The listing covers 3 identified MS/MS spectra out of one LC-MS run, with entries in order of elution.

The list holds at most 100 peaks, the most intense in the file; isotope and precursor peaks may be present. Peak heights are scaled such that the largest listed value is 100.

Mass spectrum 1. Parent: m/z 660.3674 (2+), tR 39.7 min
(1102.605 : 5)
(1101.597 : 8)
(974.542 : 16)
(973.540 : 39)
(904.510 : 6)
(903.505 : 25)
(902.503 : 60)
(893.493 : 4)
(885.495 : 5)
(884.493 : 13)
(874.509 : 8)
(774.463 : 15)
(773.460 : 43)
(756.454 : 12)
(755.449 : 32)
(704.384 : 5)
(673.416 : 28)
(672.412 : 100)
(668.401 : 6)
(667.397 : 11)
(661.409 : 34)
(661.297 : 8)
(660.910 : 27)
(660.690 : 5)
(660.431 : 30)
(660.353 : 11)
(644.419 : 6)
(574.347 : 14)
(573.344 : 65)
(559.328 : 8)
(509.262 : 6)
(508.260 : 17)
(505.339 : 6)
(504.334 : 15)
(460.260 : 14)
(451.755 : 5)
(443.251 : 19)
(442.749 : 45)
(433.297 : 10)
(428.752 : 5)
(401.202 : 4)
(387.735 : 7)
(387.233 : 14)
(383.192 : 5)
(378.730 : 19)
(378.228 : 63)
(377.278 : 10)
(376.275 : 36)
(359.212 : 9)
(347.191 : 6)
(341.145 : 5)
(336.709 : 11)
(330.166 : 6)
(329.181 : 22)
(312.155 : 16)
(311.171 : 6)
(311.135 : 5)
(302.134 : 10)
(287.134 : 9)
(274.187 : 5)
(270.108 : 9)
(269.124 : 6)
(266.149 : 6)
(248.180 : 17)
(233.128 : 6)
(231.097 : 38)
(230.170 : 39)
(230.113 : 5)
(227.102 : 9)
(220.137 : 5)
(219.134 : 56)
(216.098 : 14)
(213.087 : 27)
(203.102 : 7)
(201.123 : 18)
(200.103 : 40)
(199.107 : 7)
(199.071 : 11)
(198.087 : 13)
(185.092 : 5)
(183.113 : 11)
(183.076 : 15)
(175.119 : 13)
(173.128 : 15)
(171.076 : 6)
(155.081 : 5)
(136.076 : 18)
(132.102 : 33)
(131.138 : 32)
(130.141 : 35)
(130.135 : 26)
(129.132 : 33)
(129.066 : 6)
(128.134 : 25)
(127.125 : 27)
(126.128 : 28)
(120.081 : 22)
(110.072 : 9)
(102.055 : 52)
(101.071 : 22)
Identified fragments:
  132.102 y1
  219.134 y2
  347.191 y3
  359.212 b1
  460.260 b2
  573.344 b3
  672.412 b4
  773.460 b5
  902.503 b6
  973.540 b7
  1101.597 b8
  201.123 y2-H2O
  329.181 y3-H2O
  330.166 y3-NH3
  401.202 y4-NH3
  755.449 b5-H2O
  884.493 b6-H2O
  644.419 a4
  874.509 a6
  269.124 internal-AQS-H2O
  287.134 internal-AQS
  302.134 internal-TEA
  443.251 internal-LVTE
  101.071 imm. Q
  102.055 imm. E
  230.170 tag ion
  126.128 reporter
  127.125 reporter
  128.134 reporter
  129.132 reporter
  130.135 reporter
  130.141 reporter
  131.138 reporter
  220.137 y2+i
  574.347 b3+i
  673.416 b4+i
  756.454 b5-H2O+i
  774.463 b5+i
  885.495 b6-H2O+i
  903.505 b6+i
  904.510 b6+2i
  974.542 b7+i
  1102.605 b8+i
Proposed peptide: [TMT6plex]-ETLVTEAQSL [near certain, 99%]
Explained intensity: 57%; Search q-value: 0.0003; Species: Oceanidesulfovibrio marinus; Order taken from the database: none

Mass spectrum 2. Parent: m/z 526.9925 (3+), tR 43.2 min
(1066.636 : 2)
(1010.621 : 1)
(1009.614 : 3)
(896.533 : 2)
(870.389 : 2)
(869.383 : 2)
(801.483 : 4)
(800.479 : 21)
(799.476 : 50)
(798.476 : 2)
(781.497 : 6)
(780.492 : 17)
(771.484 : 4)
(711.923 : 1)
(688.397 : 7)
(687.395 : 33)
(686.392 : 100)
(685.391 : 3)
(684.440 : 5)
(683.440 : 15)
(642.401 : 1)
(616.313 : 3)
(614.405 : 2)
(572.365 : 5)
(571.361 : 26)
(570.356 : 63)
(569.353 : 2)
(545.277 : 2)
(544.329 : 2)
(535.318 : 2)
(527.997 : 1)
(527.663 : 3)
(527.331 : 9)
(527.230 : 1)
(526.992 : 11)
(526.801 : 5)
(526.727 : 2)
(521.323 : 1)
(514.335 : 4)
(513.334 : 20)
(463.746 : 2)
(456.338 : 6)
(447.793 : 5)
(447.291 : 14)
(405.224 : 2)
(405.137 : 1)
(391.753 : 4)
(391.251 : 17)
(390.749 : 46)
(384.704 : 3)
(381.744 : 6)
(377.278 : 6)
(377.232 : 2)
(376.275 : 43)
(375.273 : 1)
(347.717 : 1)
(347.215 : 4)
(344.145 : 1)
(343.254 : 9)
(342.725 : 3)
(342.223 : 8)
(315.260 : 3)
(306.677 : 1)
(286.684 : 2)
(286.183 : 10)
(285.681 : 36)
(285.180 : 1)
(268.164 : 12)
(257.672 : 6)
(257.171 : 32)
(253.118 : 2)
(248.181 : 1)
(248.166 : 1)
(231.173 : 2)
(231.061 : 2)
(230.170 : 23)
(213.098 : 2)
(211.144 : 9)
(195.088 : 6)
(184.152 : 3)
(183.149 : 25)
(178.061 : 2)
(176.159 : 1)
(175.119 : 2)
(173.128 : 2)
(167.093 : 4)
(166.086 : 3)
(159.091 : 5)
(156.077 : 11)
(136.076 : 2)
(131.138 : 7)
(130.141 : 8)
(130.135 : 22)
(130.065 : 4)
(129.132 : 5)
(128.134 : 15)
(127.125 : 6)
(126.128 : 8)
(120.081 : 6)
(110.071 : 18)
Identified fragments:
  376.275 y1
  513.334 y2
  257.171 y2^2
  570.356 y3
  285.681 y3^2
  683.440 y4
  342.223 y4^2
  780.492 y5
  390.749 y5^2
  447.291 y6^2
  343.254 b1
  456.338 b2
  686.392 b4
  799.476 b5
  896.533 b6
  1009.614 b7
  1066.636 b8
  315.260 a1
  771.484 a5
  526.992 prec^3
  167.093 internal-GH-CO
  183.149 internal-IP-CO
  195.088 internal-GH
  211.144 internal-IP
  231.061 internal-N[Deamidated]D
  268.164 internal-PIG
  344.145 internal-LN[Deamidated]D
  405.224 internal-PIGH
  110.071 imm. H
  230.170 tag ion
  126.128 reporter
  127.125 reporter
  128.134 reporter
  129.132 reporter
  130.135 reporter
  130.141 reporter
  131.138 reporter
  184.152 internal-IP-CO+i
  231.173 tag ion+i
  257.672 y2^2+i
  286.183 y3^2+i
  286.684 y3^2+2i
  342.725 y4^2+i
  377.278 y1+i
  391.251 y5^2+i
  391.753 y5^2+2i
  447.793 y6^2+i
  514.335 y2+i
  527.331 prec^3+i
  527.663 prec^3+2i
  527.997 prec^3+3i
  571.361 y3+i
  572.365 y3+2i
  684.440 y4+i
  687.395 b4+i
  688.397 b4+2i
  781.497 y5+i
  800.479 b5+i
  801.483 b5+2i
  1010.621 b7+i
Proposed peptide: [TMT6plex]-ILN[Deamidated]DIPIGHK[TMT6plex] [very likely, 95%]
Explained intensity: 89%; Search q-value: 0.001; Species: Oceanidesulfovibrio marinus; Order taken from the database: N3-D4

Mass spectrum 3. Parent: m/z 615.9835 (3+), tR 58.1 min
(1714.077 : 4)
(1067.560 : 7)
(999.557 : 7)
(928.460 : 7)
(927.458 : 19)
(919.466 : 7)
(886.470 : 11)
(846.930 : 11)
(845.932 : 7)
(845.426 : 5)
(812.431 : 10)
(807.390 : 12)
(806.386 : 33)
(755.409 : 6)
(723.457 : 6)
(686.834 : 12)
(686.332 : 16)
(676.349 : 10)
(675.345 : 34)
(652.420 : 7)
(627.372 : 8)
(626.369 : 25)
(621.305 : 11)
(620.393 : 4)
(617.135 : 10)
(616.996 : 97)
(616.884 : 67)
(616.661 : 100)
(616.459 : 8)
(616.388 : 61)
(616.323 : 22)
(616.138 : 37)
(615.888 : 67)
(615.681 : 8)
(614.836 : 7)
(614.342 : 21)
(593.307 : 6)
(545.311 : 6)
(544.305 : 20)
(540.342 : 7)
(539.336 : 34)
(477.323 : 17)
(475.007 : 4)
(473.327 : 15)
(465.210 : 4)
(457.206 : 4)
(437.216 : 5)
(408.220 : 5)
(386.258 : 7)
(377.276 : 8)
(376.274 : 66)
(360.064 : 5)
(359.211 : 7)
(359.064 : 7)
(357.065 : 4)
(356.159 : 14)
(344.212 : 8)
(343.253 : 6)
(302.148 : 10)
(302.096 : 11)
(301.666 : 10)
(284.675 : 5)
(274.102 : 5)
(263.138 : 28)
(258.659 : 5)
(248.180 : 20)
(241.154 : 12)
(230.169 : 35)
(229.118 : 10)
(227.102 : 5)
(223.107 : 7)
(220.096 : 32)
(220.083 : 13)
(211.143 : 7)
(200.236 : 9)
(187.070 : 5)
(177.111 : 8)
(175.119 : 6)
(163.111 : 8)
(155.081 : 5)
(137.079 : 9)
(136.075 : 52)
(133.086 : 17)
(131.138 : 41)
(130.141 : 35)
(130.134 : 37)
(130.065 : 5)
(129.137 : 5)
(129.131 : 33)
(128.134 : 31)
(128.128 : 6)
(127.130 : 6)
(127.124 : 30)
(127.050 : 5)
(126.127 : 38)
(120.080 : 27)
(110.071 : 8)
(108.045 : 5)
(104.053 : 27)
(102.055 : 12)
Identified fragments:
  376.274 y1
  539.336 y2
  626.369 y3
  755.409 y4
  812.431 y5
  927.458 y6
  544.305 b2
  675.345 b3
  806.386 b4
  919.466 b5
  274.102 internal-GES
  302.096 internal-N[Deamidated]GE
  102.055 imm. E
  104.053 imm. M
  136.075 imm. Y
  230.169 tag ion
  126.127 reporter
  127.124 reporter
  127.130 reporter
  128.128 reporter
  128.134 reporter
  129.131 reporter
  129.137 reporter
  130.134 reporter
  130.141 reporter
  131.138 reporter
  137.079 imm. Y+i
  377.276 y1+i
  540.342 y2+i
  545.311 b2+i
  627.372 y3+i
  676.349 b3+i
  807.390 b4+i
  928.460 y6+i
Proposed peptide: [TMT6plex]-WQMMIN[Deamidated]GESYK[TMT6plex] [very likely, 90%]
Explained intensity: 42%; Species: Oceanidesulfovibrio marinus; Order taken from the database: W1-Q2

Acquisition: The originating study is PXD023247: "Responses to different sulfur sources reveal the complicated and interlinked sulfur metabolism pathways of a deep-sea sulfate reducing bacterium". The sample under study is from Oceanidesulfovibrio marinus. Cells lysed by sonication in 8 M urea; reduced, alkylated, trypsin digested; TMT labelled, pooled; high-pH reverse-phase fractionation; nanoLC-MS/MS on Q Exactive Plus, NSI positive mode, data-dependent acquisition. Experimental condition: run type: fraction series; strain: CS1; material: cells. The protein sample was treated with trypsin for digestion. Spectra from Q Exactive Plus, fragmentation method HCD.